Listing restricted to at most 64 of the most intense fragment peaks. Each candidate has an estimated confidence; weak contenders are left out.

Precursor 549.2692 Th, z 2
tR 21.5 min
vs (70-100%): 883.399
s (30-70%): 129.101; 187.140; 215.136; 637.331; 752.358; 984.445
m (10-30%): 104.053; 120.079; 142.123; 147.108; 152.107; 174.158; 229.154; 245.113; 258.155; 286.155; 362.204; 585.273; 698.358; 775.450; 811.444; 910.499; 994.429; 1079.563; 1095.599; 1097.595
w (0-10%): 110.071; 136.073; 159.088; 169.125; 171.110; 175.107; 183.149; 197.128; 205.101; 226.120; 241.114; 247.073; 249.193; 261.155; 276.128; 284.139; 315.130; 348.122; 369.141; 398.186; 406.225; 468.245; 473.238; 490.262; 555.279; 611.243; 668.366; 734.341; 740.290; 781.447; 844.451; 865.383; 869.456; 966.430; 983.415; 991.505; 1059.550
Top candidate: LTMDFQTNK - 99%
Formula: C47H76N12O16S
Calculated mass: 1096.5223 Da
Mass error: +1.4 ppm
Bonds covered: 7 of 8
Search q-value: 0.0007
Assignments: 883.399 -> y7, 752.358 -> y6, 129.101 -> y1-H2O, 984.445 -> y8, 215.136 -> b2, 637.331 -> y5, 362.204 -> y3, 104.053 -> immonium M, 120.079 -> immonium F, 261.155 -> y2, 197.128 -> b2-H2O, 490.262 -> y4, 966.430 -> y8-H2O, 865.383 -> y7-H2O, 473.238 -> y4-NH3, 734.341 -> y6-H2O, 348.122 -> internal-TMD, 247.073 -> internal-MD

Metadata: Protease for the digest: trypsin.